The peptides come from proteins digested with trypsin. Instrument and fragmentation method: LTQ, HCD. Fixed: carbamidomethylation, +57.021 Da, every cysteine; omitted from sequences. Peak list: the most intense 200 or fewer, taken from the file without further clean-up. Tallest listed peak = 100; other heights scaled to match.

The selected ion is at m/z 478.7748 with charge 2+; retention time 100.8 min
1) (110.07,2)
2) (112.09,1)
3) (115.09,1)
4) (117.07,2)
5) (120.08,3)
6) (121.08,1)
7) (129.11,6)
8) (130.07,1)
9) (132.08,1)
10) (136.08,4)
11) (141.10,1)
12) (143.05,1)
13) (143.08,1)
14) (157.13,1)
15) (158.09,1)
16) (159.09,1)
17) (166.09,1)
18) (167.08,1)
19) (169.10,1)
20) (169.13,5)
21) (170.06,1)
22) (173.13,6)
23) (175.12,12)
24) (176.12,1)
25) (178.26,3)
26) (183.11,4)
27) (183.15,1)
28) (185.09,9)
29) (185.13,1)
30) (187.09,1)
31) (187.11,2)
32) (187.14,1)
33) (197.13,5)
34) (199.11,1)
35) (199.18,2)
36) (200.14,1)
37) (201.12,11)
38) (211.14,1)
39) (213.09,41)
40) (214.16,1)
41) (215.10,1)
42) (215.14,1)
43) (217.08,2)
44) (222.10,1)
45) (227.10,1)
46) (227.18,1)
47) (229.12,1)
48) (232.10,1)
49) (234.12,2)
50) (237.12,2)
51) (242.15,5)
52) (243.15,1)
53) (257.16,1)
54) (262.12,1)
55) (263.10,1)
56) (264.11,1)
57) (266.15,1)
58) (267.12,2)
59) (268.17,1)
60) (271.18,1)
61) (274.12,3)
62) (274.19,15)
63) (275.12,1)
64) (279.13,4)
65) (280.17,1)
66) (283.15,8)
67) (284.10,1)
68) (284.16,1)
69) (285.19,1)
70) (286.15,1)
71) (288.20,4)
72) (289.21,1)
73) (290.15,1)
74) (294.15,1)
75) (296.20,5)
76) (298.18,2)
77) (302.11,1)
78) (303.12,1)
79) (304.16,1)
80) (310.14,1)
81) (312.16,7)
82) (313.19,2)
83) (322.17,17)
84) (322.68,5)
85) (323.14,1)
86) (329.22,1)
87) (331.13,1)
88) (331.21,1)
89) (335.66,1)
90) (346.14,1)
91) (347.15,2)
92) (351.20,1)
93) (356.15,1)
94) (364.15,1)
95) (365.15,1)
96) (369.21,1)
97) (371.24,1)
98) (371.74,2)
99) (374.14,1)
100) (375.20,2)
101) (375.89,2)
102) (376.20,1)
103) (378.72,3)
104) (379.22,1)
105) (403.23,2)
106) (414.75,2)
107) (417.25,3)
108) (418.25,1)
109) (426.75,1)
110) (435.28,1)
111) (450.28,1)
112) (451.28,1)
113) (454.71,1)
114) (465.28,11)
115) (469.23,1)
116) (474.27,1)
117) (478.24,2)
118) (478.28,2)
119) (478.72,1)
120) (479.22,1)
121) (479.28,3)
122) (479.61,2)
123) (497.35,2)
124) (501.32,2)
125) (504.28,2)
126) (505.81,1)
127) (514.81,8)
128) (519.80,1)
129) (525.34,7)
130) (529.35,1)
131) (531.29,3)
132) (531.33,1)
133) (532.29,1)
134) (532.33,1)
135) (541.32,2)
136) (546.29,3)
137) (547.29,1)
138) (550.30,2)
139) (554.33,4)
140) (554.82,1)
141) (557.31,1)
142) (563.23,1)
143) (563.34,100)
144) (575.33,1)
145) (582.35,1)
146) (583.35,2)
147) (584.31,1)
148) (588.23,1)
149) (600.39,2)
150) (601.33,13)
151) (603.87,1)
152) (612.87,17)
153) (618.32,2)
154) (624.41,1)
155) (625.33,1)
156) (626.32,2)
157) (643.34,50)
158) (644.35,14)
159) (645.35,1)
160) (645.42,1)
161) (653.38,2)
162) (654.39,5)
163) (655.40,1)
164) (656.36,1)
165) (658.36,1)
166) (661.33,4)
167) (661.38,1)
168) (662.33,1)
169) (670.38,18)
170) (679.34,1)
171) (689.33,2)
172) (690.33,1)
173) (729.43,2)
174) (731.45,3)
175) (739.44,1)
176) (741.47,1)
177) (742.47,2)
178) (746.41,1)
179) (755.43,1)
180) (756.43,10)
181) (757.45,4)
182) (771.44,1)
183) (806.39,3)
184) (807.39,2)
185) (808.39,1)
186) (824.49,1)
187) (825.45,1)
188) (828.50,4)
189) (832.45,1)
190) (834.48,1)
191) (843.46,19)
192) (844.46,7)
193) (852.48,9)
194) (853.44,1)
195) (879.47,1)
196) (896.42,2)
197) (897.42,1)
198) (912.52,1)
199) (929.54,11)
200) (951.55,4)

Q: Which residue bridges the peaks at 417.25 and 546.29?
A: It works out to 129.04, which fits glutamate (E) (residue mass 129.04).

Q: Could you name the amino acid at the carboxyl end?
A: Arginine (R)

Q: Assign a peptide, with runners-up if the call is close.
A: ISLPEELR 99%

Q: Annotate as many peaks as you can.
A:
175.12 → y1
288.20 → y2
417.25 → y3
546.29 → y4
643.34 → y5
322.17 → y5++
756.43 → y6
378.72 → y6++
843.46 → y7
201.12 → b2
158.09 → y1-NH3
271.18 → y2-NH3
625.33 → y5-H2O
626.32 → y5-NH3
825.45 → y7-H2O
183.11 → b2-H2O
296.20 → b3-H2O
173.13 → a2
280.17 → int(SLP-H2O)
298.18 → int(SLP)
356.15 → int(PEE)
469.23 → int(LPEE)
112.09 → imm(R-NH3)
176.12 → y1 iso1
289.21 → y2 iso1
322.68 → y5++ iso1
379.22 → y6++ iso1
418.25 → y3 iso1
547.29 → y4 iso1
644.35 → y5 iso1
645.35 → y5 iso2
844.46 → y7 iso1

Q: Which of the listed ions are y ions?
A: y1, y2, y3, y4, y5, y6 and y7.

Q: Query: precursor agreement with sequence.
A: The expected m/z is 478.7742, making the error +1.3 ppm.

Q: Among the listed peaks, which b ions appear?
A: b2.